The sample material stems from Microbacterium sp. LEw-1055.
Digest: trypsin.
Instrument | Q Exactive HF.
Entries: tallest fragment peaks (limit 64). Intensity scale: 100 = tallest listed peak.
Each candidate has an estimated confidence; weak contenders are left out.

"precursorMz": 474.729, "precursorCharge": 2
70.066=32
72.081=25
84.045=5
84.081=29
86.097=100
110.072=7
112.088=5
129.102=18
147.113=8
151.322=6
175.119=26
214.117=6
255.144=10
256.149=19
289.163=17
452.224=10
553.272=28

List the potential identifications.
1. (pyro)-QNGLTYNR: confident, 98%

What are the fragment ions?
m/z 84.045: a1
m/z 86.097: immonium L/I
m/z 112.088: immonium R-NH3
m/z 175.119: y1
m/z 289.163: y2
m/z 452.224: y3
m/z 553.272: y4

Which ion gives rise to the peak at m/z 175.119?
The peak at m/z 175.119 is y1: the last residue (R), charge 1+.

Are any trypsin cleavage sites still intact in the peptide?
None present.